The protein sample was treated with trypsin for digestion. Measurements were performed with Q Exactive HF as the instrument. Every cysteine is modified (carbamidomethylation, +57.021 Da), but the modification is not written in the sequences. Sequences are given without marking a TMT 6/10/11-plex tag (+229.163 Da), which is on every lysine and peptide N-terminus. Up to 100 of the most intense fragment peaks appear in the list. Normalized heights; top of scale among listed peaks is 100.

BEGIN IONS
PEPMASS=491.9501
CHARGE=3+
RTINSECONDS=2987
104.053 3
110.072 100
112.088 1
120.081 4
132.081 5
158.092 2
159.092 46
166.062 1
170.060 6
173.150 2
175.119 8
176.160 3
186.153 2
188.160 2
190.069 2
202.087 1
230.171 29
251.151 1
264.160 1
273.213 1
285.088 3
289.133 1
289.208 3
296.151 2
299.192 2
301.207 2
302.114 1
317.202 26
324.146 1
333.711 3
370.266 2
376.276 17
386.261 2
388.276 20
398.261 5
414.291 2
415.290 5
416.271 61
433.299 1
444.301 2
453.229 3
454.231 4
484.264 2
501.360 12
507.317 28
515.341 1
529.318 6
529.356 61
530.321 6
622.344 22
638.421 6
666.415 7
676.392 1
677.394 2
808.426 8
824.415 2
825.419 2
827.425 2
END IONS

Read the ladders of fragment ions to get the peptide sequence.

The precursor's neutral mass is 1472.828 Da, given m/z 491.9501 and charge 3+.

y ladder, read from the C-terminal end, beginning with water plus a proton (19.018):
y1 376.276: +357.258 = K(+229.16)
y2 507.317: +131.041 = M
y3 622.344: +115.027 = D
y4 808.426: +186.082 = W
Subtracting the last y ion from MH+: 665.41 = a stretch that the mass alone does not identify

Stepping through the b ions from the N-terminus, beginning from a proton (1.007):
b1 317.202: +316.195 = S with the terminal +229.16
b2 416.271: +99.069 = V
b3 529.356: +113.085 = L/I
b4 666.415: +137.059 = H

SVLHWDMK, calculated mass 1472.822 Da, is the peptide that was matched. The ladders do not distinguish L from I.

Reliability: high, 99%
Peaks accounted for: 110.072 is imm H, 529.356 is b3, 416.271 is b2, 159.092 is imm W, 230.171 is intact tag, 507.317 is y2, 317.202 is b1, 622.344 is y3, 388.276 is a2, 376.276 is y1, 501.360 is a3, 808.426 is y4, 666.415 is b4, 638.421 is a4, 398.261 is b2-H2O, 289.208 is a1, 104.053 is imm M, 333.711 is b4 2+, 296.151 is internal HW-CO, 484.264 is b6 2+, 324.146 is internal HW, 302.114 is internal WD, 251.151 is internal LH